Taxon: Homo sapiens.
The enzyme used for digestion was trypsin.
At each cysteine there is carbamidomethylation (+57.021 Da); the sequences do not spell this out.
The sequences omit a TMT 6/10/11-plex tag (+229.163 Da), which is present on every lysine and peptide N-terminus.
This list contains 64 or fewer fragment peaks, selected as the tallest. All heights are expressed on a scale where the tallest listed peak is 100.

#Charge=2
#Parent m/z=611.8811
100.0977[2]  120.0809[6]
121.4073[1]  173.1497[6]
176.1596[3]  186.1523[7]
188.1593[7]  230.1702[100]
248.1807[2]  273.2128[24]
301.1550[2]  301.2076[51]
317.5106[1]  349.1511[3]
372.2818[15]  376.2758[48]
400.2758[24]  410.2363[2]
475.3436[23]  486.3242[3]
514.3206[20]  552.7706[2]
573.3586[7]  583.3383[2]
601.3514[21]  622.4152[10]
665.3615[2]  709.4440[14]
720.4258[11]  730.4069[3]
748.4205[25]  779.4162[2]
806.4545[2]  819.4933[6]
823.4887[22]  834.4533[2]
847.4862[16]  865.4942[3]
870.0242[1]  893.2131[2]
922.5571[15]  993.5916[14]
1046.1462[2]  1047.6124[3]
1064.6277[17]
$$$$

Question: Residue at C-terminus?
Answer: K, lysine.

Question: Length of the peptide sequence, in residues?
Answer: 7 residues in total.

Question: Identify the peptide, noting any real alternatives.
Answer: AVNSFVK
Estimated confidence: 0.99

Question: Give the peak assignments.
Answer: 230.17 is tag ion | 301.21 is b1 | 376.28 is y1 | 748.42 is b5 | 400.28 is b2 | 273.21 is a1 | 475.34 is y2 | 823.49 is y5 | 601.35 is b4 | 514.32 is b3 | 847.49 is b6 | 922.56 is y6 | 372.28 is a2 | 709.44 is y4 | 720.43 is a5 | 622.42 is y3 | 573.36 is a4 | 120.08 is imm(F) | 819.49 is a6 | 730.41 is b5-H2O | 349.15 is int NSF | 486.32 is a3 | 583.34 is b4-H2O | 806.45 is y5-NH3

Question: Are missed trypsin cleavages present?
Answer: Zero.

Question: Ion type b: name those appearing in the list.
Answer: b1, b2, b3, b4, b5 and b6.